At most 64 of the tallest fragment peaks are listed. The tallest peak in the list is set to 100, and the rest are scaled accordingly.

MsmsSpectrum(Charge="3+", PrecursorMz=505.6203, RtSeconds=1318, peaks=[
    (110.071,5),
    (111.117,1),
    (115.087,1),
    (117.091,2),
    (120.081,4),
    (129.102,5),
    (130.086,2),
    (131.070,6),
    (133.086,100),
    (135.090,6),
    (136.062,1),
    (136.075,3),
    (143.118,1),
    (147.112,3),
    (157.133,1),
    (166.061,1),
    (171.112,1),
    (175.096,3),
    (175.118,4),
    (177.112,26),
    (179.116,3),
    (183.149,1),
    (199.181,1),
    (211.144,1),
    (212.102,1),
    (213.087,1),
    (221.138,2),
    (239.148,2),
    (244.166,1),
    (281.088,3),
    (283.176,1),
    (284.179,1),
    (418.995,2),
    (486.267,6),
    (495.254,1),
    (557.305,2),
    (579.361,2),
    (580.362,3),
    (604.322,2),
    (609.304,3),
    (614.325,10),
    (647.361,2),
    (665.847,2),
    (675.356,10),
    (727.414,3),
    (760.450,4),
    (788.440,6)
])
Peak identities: imm(F) at 120.08 | y_1-H2O at 129.10 | y_1-NH3 at 130.09 | y_1 at 147.11 | y_5 at 486.27 | y_6 at 557.31 | b_6 at 604.32 | y_7 at 614.33 | b_14-H2O^2+ at 647.36 | b_7 at 675.36 | y_8 at 727.41 | a_8 at 760.45 | b_8 at 788.44
Sequence: TRAGFAAIIGAPNAGK [90%]
Modifications: none | Theoretical neutral mass: 1513.8365 Da | Precursor mass error: +1.7 ppm | Matched intensity: 23% | Bond coverage: 7 of 15 | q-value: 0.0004 | Protein: GTPase Era (era, B8H630) | Residues: 8-23 | Protein's organism: Caulobacter vibrioides | Precursor neutral mass: 1513.839 Da | Order not fixed by the main ion series: T1-A6, P12-G15

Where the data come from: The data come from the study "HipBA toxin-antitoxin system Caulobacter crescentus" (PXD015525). Sample: Caulobacter vibrioides NA1000. Cells lysed by pressure disruption, TCA/acetone protein precipitation, Lys-C/trypsin digestion, SCX fractionation, Fe-IMAC phosphopeptide enrichment; nano-LC C18 reversed phase, Q Exactive data-dependent MS/MS, positive mode. Conditions of this sample: strain: NA1000; material: cells; genotype: wild type; time: exponential phase; medium: PYE; extract: SCX fraction, IMAC phosphopeptide enrichment. Digestion was done with trypsin. Mass spectrometer: Q Exactive. Fragmentation method: HCD.